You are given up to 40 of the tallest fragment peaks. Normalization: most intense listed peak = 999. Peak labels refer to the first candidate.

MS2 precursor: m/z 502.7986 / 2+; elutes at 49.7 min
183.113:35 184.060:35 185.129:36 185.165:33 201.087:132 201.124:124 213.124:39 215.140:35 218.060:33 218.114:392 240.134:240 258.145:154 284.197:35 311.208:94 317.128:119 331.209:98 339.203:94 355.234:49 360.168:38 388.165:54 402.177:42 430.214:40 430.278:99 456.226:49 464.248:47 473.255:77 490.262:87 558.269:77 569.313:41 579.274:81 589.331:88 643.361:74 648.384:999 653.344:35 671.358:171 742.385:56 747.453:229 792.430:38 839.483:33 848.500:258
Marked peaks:
internal VT-H2O 183.113
internal VT 201.124
b3-H2O 240.134
b3 258.145
y3 331.209
b4-H2O 339.203
y4 430.278
y6 648.384
y7 747.453
y8 848.500
Candidates, best first:
- GVTVFAVGVR (0.99)
Monoisotopic mass: 1003.5815 Da | Matched intensity: 52% | Backbone bonds with an ion: 5 of 9 | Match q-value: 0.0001

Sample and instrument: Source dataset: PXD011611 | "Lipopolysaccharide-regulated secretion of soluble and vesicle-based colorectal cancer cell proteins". The sample was prepared from Homo sapiens. Protease used: trypsin. The instrument in this experiment was Q Exactive; ions were fragmented by HCD.